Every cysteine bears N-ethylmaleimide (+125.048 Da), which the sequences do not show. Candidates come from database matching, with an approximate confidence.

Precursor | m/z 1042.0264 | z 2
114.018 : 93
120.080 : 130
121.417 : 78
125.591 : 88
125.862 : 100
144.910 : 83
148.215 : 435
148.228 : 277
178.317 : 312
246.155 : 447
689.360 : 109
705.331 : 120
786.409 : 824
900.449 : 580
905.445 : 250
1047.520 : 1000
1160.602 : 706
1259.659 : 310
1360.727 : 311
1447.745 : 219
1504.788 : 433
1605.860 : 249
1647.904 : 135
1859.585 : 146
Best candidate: TAFGTTGSTVIFNPGTAVDAR (99%)
Elemental formula: C91H143N25O31
Monoisotopic mass: 2082.0382 Da
Precursor error: +0.0 ppm
Observed mass: 2082.038 Da
Order taken from the database: T1-T6, G15-D19, A20-R21
Peak assignments:
114.018 : 93 ?
120.080 : 130 F immonium
121.417 : 78 ?
125.591 : 88 ?
125.862 : 100 ?
144.910 : 83 ?
148.215 : 435 ?
148.228 : 277 ?
178.317 : 312 ?
246.155 : 447 y2
689.360 : 109 y7
705.331 : 120 b8-H2O
786.409 : 824 y8
900.449 : 580 y9
905.445 : 250 b10-H2O
1047.520 : 1000 y10
1160.602 : 706 y11
1259.659 : 310 y12
1360.727 : 311 y13
1447.745 : 219 y14
1504.788 : 433 y15
1605.860 : 249 ?
1647.904 : 135 ?
1859.585 : 146 ?

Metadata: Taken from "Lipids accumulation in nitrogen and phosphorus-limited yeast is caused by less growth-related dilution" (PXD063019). The study covers Yarrowia lipolytica and Rhodotorula toruloides. Recorded for this sample: strain: IFO0880; material: cells; method: label-free data-dependent acquisition, Orbitrap Fusion Lumos. The digesting enzyme was trypsin. MS/MS fragmentation: HCD.